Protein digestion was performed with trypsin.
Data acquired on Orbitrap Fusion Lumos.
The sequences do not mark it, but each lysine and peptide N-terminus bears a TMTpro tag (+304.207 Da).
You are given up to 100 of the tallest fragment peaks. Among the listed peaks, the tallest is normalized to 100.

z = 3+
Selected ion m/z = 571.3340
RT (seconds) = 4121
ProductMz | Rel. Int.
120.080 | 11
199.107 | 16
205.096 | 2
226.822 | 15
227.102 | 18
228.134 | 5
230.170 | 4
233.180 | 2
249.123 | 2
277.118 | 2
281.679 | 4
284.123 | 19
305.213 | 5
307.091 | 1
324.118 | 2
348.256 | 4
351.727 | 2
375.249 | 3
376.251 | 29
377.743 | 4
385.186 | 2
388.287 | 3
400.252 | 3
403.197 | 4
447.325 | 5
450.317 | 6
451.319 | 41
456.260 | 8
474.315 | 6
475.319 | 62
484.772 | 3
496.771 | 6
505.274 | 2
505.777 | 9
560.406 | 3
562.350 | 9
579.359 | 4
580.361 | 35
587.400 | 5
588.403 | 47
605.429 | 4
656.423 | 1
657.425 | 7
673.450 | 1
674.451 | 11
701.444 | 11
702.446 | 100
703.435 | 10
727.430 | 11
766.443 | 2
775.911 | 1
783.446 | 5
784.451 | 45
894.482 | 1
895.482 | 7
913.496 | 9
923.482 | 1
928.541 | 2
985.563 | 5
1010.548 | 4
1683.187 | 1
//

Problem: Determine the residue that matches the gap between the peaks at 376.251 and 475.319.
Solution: Peak-to-peak difference 99.068; matches valine (V), residue mass 99.068.

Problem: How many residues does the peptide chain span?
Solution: It has 10 residues.

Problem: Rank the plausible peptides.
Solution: AVLNPEGFEK
Estimated confidence: 99%
Other possibilities: -

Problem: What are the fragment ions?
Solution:
m/z 451.319: y1
m/z 580.361: y2
m/z 727.430: y3
m/z 784.451: y4
m/z 913.496: y5
m/z 1010.548: y6
m/z 505.777: y6++
m/z 376.251: b1
m/z 475.319: b2
m/z 588.403: b3
m/z 702.446: b4
m/z 928.541: b6
m/z 985.563: b7
m/z 562.350: y2-H2O
m/z 281.679: y2-H2O++
m/z 766.443: y4-H2O
m/z 895.482: y5-H2O
m/z 496.771: y6-H2O++
m/z 348.256: a1
m/z 447.325: a2
m/z 560.406: a3
m/z 674.451: a4
m/z 199.107: internal PE-CO
m/z 205.096: internal GF
m/z 227.102: internal PE
m/z 228.134: internal LN
m/z 249.123: internal FE-CO
m/z 277.118: internal FE
m/z 284.123: internal PEG
m/z 120.080: imm F
m/z 305.213: tag ion

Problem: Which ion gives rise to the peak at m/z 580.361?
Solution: It is y2 at m/z 580.361: the last 2 residues (EK), charge 1+.

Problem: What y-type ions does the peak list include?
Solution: y1, y2, y3, y4, y5 and y6.